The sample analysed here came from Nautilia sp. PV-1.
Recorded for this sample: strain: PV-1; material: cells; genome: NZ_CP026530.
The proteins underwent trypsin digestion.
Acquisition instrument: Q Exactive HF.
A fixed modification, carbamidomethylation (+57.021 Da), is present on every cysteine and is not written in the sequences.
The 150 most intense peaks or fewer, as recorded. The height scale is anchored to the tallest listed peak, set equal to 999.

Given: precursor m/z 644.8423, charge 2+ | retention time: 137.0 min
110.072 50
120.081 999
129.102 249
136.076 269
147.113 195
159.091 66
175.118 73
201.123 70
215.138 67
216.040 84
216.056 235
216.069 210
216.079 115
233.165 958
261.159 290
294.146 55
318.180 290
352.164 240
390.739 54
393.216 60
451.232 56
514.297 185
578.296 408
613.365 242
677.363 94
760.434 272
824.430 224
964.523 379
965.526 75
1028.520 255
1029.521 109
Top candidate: LFGFFVGQVM[+15.9949]K - 0.99
Molecular formula: C63H93N13O14S; Monoisotopic mass: 1287.6686 Da; Precursor mass error: +1.1 ppm; Matched intensity: 81%; Bonds covered: 8 of 10; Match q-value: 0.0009; Order not fixed by the main ion series: L1-F2, G7-Q8
What each peak is: {"120.081": "immonium F", "233.165": "a_2", "578.296": "y_5", "964.523": "y_9-CH4SO", "318.180": "b_3", "261.159": "b_2", "760.434": "y_7-CH4SO", "1028.520": "y_9", "129.102": "y_1-H2O", "613.365": "y_6-CH4SO", "352.164": "int FGF", "824.430": "y_7", "147.113": "y_1", "514.297": "y_5-CH4SO", "1029.521": "y_9 isotope", "677.363": "y_6", "965.526": "y_9-CH4SO isotope", "393.216": "y_3", "451.232": "int GFFV", "294.146": "y_2"}